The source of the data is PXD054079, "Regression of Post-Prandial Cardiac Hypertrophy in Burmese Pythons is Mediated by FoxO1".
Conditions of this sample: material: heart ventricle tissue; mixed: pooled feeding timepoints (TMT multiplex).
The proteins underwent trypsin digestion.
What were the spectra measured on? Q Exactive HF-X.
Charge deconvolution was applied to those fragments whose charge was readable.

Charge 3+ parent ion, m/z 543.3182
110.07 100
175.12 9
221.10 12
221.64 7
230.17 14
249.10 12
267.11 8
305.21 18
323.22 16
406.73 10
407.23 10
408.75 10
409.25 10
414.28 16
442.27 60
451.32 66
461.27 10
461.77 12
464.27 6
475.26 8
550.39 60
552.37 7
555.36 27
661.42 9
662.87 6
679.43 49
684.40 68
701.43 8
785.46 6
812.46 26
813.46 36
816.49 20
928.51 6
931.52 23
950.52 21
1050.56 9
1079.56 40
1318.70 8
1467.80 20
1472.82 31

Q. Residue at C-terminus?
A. It is lysine (K).

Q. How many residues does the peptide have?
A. 8 amino acid residues.

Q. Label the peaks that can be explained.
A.
- 451.32: y(1) +K(tmtpro)
- 550.39: y(2) +V
- 679.43: y(3) +E
- 816.49: y(4) +H
- 408.75: y(4)++
- 442.27: b(1) +(tmtpro)-H
- 221.64: b(1)++
- 555.36: b(2) +I
- 684.40: b(3) +E
- 812.46: b(4) +Q
- 406.73: b(4)++
- 475.26: b(5)++ +H
- 661.42: y(3)-H2O
- 414.28: a(1)
- 249.10: HE-H2O internal
- 267.11: HE internal
- 110.07: imm H
- 305.21: cleaved tag
- 407.23: b(4)++ 13C

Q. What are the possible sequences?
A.
#1 (tmtpro)-HIEQHEVK(tmtpro), confident

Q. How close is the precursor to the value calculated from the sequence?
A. Error -0.7 ppm vs. calculated m/z 543.3186.